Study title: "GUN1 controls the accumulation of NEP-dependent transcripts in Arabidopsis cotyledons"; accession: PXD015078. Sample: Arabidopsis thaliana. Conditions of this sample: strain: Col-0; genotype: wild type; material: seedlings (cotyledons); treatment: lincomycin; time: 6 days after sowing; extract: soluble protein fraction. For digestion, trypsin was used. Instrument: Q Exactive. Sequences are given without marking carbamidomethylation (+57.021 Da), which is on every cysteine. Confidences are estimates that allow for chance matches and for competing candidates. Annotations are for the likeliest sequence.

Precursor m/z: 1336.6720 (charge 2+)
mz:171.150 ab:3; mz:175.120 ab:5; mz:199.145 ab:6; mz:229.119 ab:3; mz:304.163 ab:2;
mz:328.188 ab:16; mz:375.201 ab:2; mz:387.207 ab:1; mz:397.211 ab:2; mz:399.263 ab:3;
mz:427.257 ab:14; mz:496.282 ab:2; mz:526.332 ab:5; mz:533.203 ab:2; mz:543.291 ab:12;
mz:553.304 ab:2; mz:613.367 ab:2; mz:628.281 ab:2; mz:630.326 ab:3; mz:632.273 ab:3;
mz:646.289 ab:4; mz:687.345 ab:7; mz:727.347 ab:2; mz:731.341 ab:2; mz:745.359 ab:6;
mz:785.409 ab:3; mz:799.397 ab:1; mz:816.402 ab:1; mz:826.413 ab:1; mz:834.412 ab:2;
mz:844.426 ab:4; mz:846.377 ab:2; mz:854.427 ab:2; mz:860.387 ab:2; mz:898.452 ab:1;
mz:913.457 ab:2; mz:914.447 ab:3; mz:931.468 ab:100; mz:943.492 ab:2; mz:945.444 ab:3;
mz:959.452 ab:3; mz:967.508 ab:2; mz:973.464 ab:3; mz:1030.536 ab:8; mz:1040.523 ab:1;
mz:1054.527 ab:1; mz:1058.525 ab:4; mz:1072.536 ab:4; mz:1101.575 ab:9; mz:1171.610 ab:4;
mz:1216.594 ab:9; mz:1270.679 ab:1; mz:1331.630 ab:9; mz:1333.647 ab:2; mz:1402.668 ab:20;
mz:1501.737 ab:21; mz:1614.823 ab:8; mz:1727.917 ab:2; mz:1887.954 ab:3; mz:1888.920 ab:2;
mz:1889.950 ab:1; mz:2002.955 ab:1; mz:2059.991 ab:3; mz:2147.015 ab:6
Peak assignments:
  175.120 y1
  304.163 y2
  375.201 y3
  543.291 y5
  630.326 y6
  687.345 y7
  834.412 y8
  931.468 y9
  1030.536 y10
  1101.575 y11
  1216.594 y12
  1331.630 y13
  1402.668 y14
  1501.737 y15
  1614.823 y16
  1727.917 y17
  1887.954 y18
  2002.955 y19
  2059.991 y20
  2147.015 y21
  199.145 b2
  328.188 b3
  427.257 b4
  526.332 b5
  785.409 b8
  945.444 b9
  1058.525 b10
  1171.610 b11
  1270.679 b12
  816.402 y8-H2O
  913.457 y9-H2O
  914.447 y9-NH3
  799.397 y16-NH3++
  1040.523 b10-H2O
  171.150 a2
  399.263 a4
  229.119 internal VE
  387.207 internal CLI
Proposed sequence: VVEVVSGDCLIVADDAVPFGSPAAER 99%
Modified residues: only the fixed ones | Formula: C116H186N30O40S | Precursor error: +4.9 ppm | Bonds covered: 23 of 25 | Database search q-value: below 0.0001 | Precursor neutral mass: 2671.329 Da | Order not fixed by the main ion series: P22-A23